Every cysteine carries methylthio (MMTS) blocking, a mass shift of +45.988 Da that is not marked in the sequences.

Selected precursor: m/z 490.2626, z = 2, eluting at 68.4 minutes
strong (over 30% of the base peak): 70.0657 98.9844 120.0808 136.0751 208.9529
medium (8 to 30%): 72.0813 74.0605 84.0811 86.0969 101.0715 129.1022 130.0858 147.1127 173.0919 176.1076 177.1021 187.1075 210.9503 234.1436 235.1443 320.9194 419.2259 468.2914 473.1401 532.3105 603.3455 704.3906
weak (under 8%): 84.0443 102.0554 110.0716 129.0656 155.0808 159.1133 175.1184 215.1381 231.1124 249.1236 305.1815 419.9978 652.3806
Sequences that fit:
1. AGFTALNASK (very high)
Modified residues: none | Elemental formula: C43H70N12O14 | Precursor mass error: -2.9 ppm | Cleavages seen: 8 of 9 | Source protein: Ubinuclein-1 (UBN1, Q9NPG3) | Organism: Homo sapiens | Observed mass: 978.511 Da
Marked peaks: 147.1127 is y1, 234.1436 is y2, 305.1815 is y3, 419.2259 is y4, 532.3105 is y5, 603.3455 is y6, 704.3906 is y7, 129.0656 is b2, 129.1022 is y1-H2O, 130.0858 is y1-NH3, 101.0715 is a2, 74.0605 is Imm-T, 84.0811 is Imm-K-NH3, 86.0969 is Imm-L/I, 120.0808 is Imm-F

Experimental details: The origin of the sample is Homo sapiens. Conditions of this sample: strain: MV4-11; material: nuclear extract of leukemia cells; treatment: anti-BRD4 pull-down; extract: BRD4 immunopurification, on-bead digest. Digestion of the proteins employed trypsin. Setup: Q Exactive, HCD.